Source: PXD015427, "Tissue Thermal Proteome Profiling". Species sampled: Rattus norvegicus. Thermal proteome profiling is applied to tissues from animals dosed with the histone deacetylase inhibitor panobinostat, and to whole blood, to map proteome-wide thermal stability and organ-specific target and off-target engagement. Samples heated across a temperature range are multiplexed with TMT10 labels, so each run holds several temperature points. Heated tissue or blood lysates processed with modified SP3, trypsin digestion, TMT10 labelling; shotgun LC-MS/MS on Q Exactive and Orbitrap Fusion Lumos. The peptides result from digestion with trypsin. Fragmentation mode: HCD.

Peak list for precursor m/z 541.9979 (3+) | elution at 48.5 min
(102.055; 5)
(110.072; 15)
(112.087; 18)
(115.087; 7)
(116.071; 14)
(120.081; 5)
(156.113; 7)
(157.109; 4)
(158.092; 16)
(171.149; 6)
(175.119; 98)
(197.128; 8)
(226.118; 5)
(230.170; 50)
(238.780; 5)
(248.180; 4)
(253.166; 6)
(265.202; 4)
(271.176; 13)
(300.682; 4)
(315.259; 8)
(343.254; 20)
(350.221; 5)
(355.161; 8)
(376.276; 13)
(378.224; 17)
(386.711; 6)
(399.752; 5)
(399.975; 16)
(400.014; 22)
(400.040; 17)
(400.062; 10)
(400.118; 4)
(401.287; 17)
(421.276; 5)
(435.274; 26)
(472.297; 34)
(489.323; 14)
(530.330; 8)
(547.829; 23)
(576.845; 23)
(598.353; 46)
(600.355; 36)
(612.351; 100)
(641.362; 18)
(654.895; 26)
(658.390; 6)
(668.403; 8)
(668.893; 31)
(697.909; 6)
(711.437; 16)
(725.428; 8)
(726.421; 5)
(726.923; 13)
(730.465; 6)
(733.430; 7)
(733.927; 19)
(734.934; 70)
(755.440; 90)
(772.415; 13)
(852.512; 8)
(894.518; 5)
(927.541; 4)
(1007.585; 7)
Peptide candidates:
#1 (tmt)-LEQLRPQELLR - very strong, 99%
PTMs: a TMT 6/10/11-plex tag on the N-terminus
Formula: C69[13C]4H127N20[15N]O20
Monoisotopic mass: 1622.9671 Da
Matched intensity: 60%
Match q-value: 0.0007
Protein match: Gse1 coiled-coil protein (Gse1, A0A8I6AG34)
Organism: Rattus norvegicus
Order not fixed by the main ion series: L4-R5
Peak annotations:
612.351  b8++
175.119  y1
755.440  y6
230.170  cleaved tag
600.355  b3
472.297  b2
668.893  b9++
435.274  b5++
547.829  b7++
576.845  y9++
343.254  b1
112.087  immonium R-NH3
641.362  y10++
378.224  y6++
401.287  y3
158.092  y1-NH3
271.176  y2-NH3
315.259  a1
355.161  PQE internal
852.512  b5-NH3
725.428  b10++
530.330  y4
658.390  y5
894.518  y7-NH3
226.118  PQ internal
102.055  immonium E
157.109  y1-H2O